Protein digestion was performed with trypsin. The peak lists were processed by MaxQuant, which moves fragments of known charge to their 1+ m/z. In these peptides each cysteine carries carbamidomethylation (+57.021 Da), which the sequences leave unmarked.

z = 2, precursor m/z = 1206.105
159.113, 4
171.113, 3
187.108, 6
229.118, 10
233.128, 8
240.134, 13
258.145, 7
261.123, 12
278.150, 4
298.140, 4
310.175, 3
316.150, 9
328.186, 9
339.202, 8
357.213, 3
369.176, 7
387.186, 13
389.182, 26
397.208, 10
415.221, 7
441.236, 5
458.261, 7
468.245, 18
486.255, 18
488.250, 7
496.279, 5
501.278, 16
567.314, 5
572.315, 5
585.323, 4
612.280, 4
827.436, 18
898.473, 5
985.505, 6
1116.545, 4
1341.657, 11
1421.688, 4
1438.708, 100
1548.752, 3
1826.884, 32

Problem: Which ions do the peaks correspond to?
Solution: 501.278 (y_5) | 572.315 (y_6 +A) | 827.436 (y_9 +PSA) | 898.473 (y_10 +A) | 985.505 (y_11 +S) | 1116.545 (y_12 +M) | 1341.657 (y_14 +PQ) | 1438.708 (y_15 +P) | 1826.884 (y_18 +PYQ) | 171.113 (b_2 +VA) | 258.145 (b_3 +S) | 357.213 (b_4 +V) | 486.255 (b_5 +E) | 585.323 (b_6 +V) | 1421.688 (y_15-17) | 1548.752 (y_16-18) | 240.134 (b_3-18) | 339.202 (b_4-18) | 468.245 (b_5-18) | 567.314 (b_6-18) | 458.261 (a_5) | 159.113 (internal-SV-28) | 187.108 (internal-SV) | 229.118 (internal-VE) | 233.128 (internal-PY-28) | 261.123 (internal-PY) | 298.140 (internal-SVE-18) | 310.175 (internal-VEV-18) | 316.150 (internal-SVE) | 328.186 (internal-VEV) | 387.186 (internal-ASVE) | 389.182 (internal-PYQ) | 415.221 (internal-SVEV) | 488.250 (internal-VPYQ) | 612.280 (internal-PPQMSA)

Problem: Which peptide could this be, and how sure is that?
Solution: VASVEVPYQPPQMSAPSAAPAASR
Confidence: 99%

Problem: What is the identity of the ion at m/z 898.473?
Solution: m/z 898.473: y_10, the last 10 residues (APSAAPAASR), charge 1+.

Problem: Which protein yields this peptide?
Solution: Far upstream element-binding protein 3 isoform X1 (LOC118277075, A0A9R0ERN0, Spodoptera frugiperda), residues 53 to 76.

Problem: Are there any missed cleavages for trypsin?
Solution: There are none.

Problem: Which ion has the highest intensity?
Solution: That peak, m/z 1438.708, is y_15: the last 15 residues (PPQMSAPSAAPAASR), charge 1+.